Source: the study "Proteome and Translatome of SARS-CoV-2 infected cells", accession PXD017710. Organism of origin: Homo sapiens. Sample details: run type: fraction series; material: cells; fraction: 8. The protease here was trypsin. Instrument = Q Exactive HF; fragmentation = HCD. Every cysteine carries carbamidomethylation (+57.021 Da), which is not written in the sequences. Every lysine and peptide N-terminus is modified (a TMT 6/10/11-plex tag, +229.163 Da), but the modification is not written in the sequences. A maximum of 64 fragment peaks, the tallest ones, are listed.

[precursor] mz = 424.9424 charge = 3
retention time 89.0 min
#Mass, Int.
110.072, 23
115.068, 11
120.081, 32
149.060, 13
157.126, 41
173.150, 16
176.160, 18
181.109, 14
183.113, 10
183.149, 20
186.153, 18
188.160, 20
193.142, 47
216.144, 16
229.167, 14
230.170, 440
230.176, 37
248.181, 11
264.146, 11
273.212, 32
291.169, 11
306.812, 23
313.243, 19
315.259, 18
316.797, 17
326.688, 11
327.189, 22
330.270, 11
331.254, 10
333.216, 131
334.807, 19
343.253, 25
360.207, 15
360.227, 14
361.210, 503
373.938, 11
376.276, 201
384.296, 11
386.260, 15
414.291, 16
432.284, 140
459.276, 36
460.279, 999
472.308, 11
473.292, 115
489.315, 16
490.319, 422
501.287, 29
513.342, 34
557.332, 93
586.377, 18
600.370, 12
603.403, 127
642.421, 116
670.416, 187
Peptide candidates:
1) MVPLLNK: 99%
Mods: only the fixed ones
Elemental formula: C53[13C]8H107N11[15N]2O13S
Theoretical neutral mass: 1271.8041 Da
Precursor error: +1.0 ppm
Bond coverage: 6 of 6
Protein match: Junction plakoglobin (JUP, P14923)
Species: Homo sapiens
Order not fixed by the main ion series: none
Fragment annotation:
- 230.170: cleaved tag
- 333.216: a1
- 361.210: b1
- 376.276: y1
- 432.284: a2
- 460.279: b2
- 472.308: y2-H2O
- 473.292: y2-NH3
- 490.319: y2
- 557.332: b3
- 586.377: y3-NH3
- 603.403: y3
- 642.421: a4
- 670.416: b4